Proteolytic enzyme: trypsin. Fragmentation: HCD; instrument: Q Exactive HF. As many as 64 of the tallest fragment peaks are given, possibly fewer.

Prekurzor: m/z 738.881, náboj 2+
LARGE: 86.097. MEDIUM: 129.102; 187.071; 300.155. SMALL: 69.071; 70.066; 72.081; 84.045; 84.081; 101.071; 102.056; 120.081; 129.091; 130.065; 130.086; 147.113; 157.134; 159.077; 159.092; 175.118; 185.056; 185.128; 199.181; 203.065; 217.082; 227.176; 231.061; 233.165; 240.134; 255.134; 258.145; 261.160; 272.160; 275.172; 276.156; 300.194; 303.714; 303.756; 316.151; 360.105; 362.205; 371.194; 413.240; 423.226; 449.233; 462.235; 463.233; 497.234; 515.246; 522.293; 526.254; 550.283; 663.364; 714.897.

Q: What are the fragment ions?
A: 147.113 = y1 +K, 275.172 = y2 +Q, 362.205 = y3 +S, 449.233 = y4 +S, 550.283 = y5 +T, 663.364 = y6 +L, 187.071 = b2 +DA, 300.155 = b3 +I, 413.240 = b4 +I, 129.102 = y1-H2O, 130.086 = y1-NH3, 258.145 = y2-NH3, 159.077 = a2, 272.160 = a3, 157.134 = int. AI-CO, 185.128 = int. AI, 199.181 = int. II-CO, 227.176 = int. II, 84.045 = immonium Q-NH3, 84.081 = immonium K-NH3, 86.097 = immonium L/I, 101.071 = immonium Q

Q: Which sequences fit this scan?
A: DAIIADNTLTSSQK
Confidence in the match: 99%
Next best: nothing close

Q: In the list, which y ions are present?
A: y1, y2, y3, y4, y5 and y6.

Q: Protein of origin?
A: Uncharacterized protein (FTRO_0010650, A0A3F3H082), residues 246 to 259.